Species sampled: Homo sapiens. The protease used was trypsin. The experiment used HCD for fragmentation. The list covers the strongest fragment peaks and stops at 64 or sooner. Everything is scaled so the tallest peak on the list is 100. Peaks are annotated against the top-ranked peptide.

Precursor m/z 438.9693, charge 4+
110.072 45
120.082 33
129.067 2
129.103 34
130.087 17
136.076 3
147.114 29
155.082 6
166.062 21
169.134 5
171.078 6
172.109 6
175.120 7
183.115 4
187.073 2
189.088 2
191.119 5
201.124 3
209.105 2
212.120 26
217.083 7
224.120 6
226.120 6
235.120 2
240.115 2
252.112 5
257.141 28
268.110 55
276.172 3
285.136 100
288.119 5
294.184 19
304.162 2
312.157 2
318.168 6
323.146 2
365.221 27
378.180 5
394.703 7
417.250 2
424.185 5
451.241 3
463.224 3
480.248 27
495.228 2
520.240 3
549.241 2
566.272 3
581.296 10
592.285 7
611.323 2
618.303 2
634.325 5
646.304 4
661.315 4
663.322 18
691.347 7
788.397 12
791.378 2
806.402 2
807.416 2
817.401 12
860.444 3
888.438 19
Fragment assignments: [(147.11, "y_1 +K"), (294.18, "y_2 +F"), (365.22, "y_3 +A"), (183.12, "y_3++"), (480.25, "y_4 +D"), (581.30, "y_5 +T"), (806.40, "y_8 +PGA"), (285.14, "b_2 +FH"), (129.10, "y_1-H2O"), (130.09, "y_1-NH3"), (276.17, "y_2-H2O"), (463.22, "y_4-NH3"), (634.33, "y_6-H2O"), (691.35, "y_7-H2O"), (788.40, "y_8-H2O"), (394.70, "y_8-H2O++"), (257.14, "a_2"), (129.07, "internal GA"), (155.08, "internal PG"), (187.07, "internal DA"), (189.09, "internal TD-CO"), (209.11, "internal HA"), (217.08, "internal TD"), (226.12, "internal APG"), (235.12, "internal HP"), (252.11, "internal NH"), (288.12, "internal ATD"), (323.15, "internal NHA"), (451.24, "internal KNHA"), (592.29, "internal PDKNH"), (663.32, "internal PDKNHA"), (110.07, "immonium H"), (120.08, "immonium F")]
Candidates, best first:
  FHPDKNHAPGATDAFK [0.99]
PTMs: none
Chemical formula: C79H113N23O23
Mass error: +5.8 ppm
Matched intensity: 68%
Protein match: DnaJ homolog subfamily B member 14 (DNAJB14, Q8TBM8)
Position in protein: 135-150
Observed mass: 1751.848 Da
Stretches of unproven order: F1-H2, P3-A8, P9-A11